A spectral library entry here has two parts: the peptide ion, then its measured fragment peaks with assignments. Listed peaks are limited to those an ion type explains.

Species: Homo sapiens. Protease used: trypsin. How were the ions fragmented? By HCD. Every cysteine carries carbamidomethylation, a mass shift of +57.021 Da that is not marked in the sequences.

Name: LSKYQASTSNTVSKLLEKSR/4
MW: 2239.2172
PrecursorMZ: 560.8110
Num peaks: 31
173.128 47 a2
175.118 37 y1
201.123 28 b2
262.151 18 y2
363.167 18 internal YQA
379.197 9 internal SKY
390.245 28 y3
437.280 9 y7++
480.795 46 y8++
519.287 56 y4
530.327 40 y9++
580.852 32 y10++
582.779 18 b11-NH3++
629.364 18 y11-NH3++
632.373 72 y5
637.877 30 y11++
672.876 25 y12-NH3++
681.392 55 y12++
691.375 15 b6
731.912 25 y13++
745.461 88 y6
766.920 9 y14-NH3++
775.439 27 y14++
775.936 31 y14++ isotope
810.944 28 y15++
873.551 23 y7
874.980 14 y16++
956.501 18 y17++
960.580 100 y8
1059.651 25 y9
1160.688 9 y10
ID confidence: very high, 99%

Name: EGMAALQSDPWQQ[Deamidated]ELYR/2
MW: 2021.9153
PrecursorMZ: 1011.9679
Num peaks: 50
157.134 2 internal AL-CO
169.061 4 b2-H2O
175.119 16 y1
185.129 3 internal AL
187.072 4 b2
213.087 3 internal DP
242.151 6 internal LQ
243.135 2 internal EL
256.166 2 internal AAL
258.109 4 internal QQ[Deamidated]
260.107 3 internal GMA
274.122 4 internal MAA
300.102 27 b3-H2O
313.186 4 internal ALQ
318.112 9 b3
329.183 2 internal LQS
338.182 20 y2
371.139 45 b4-H2O
389.150 6 b4
432.192 3 a5
442.176 73 b5-H2O
451.268 20 y3
460.186 20 b5
545.276 7 a6
555.261 25 b6-H2O
573.272 22 b6
580.310 19 y4
670.287 2 internal PWQQ[Deamidated]E
683.319 6 b7-H2O
701.330 14 b7
709.354 21 y5
770.349 7 b8-H2O
788.363 5 b8
820.387 3 y6-NH3
837.415 13 y6
885.380 6 b9-H2O
903.389 16 b9
1023.487 4 y7
1103.516 4 y8-NH3
1120.545 100 y8
1186.533 2 b11
1235.571 26 y9
1304.590 3 y10-H2O
1314.583 2 b12
1322.605 50 y10
1432.656 6 y11-H2O
1433.647 13 y11-NH3
1450.665 27 y11
1563.745 15 y12
1634.780 5 y13
ID confidence: very high, 98%

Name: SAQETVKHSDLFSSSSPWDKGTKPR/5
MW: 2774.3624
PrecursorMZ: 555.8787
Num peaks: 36
200.103 5 internal AQ
226.154 27 internal KP
230.113 4 internal QE-CO
256.144 13 internal PW-CO
258.109 4 internal QE
266.160 6 internal KH
272.171 17 y2
284.139 12 internal PW
287.134 5 b3
343.718 12 y6++
362.200 33 y9+++
399.165 15 internal PWD
400.267 5 y3
494.274 32 y8++
527.259 5 y14+++
542.255 31 b10++
542.801 100 y9++
552.280 4 parent-H2O^5
558.336 38 y5
577.313 5 y10-H2O++
586.313 31 y10++
589.789 4 b11-H2O++
598.796 19 b11++
603.301 4 y16+++
629.830 20 y11++
630.335 24 y11++ isotope
663.825 5 b12-NH3++
672.332 14 b12++
673.339 24 y12++
686.430 31 y6
706.836 5 b13-H2O++
708.354 6 y13-NH3++
716.860 22 y13++
790.391 6 y14++
801.455 35 y7
987.528 18 y8
ID confidence: very high, 99%

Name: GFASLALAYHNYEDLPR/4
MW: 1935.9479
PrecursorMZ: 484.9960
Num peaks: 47
102.055 10 imm. E
110.072 47 imm. H
112.087 4 imm. R-NH3
120.081 87 imm. F
136.076 31 imm. Y
157.134 18 internal LA-CO
158.092 2 y1-NH3
159.077 7 internal AS
173.129 15 internal SL-CO
175.119 47 y1
177.102 60 a2
183.113 11 internal SL-H2O
185.129 12 internal LA
201.124 100 internal SL
205.097 25 b2
229.118 14 internal DL
252.109 15 internal HN
255.145 11 y2-NH3
256.167 4 internal ALA
272.173 38 y2
273.135 2 internal YH-CO
276.135 8 b3
301.130 19 internal YH
345.157 8 b4-H2O
363.165 2 b4
372.168 13 internal AYH
385.256 43 y3
415.175 4 internal YHN
448.253 4 a5
458.240 12 b5-H2O
476.251 2 b5
500.285 25 y4
513.737 6 y8-NH3++
522.249 37 y8++
529.277 7 b6-H2O
547.288 2 b6
603.782 7 y9++
629.325 13 y5
639.300 16 y10++
639.803 18 y10++ isotope
687.324 2 y11-NH3++
695.847 10 y11++
731.357 7 y12++
792.386 15 y6
889.404 4 y7-NH3
906.433 34 y7
1043.496 10 y8
ID confidence: very high, 99%

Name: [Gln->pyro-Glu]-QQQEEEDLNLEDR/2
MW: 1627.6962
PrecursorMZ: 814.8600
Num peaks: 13
175.119 38 y1
240.098 60 b2
258.108 31 internal QE
290.146 67 y2
368.157 35 b3
387.152 16 internal QEE
419.188 61 y3
497.195 28 b4
646.317 92 y5
759.404 66 y6
874.427 70 y7
1003.468 100 y8
1132.510 33 y9
ID confidence: very high, 99%